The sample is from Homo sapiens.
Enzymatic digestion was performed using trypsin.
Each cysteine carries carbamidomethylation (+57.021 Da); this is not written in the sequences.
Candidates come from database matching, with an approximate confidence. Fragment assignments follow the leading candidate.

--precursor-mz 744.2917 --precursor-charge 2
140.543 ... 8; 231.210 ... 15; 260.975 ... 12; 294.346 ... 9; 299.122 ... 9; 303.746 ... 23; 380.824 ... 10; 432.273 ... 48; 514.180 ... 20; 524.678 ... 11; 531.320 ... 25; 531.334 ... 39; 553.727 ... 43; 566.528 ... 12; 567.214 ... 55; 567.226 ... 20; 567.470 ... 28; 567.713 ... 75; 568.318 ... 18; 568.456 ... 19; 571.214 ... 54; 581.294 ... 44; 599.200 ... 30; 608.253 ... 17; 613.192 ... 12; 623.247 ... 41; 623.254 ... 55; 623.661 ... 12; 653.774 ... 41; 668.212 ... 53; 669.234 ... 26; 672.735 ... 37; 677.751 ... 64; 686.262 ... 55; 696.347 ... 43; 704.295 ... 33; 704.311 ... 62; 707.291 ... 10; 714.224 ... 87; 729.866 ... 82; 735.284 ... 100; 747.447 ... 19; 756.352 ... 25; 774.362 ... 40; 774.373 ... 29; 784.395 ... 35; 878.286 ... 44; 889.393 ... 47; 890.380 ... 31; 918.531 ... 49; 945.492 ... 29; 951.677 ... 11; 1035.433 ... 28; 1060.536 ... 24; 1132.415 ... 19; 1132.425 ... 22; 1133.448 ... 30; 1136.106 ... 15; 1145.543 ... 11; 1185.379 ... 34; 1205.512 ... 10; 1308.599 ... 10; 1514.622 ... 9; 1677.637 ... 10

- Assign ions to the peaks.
  precursor-H2O^2: 735.284
b5: 714.224
y8^2: 623.254
y6: 889.393
y5: 774.362
b8: 1185.379
b4: 599.200
y4: 531.320
y5-H2O: 756.352
y7: 1132.415

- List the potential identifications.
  {"[Gln->pyro-Glu]-QMLY[Phospho]DY[Phospho]VERK": 0.99}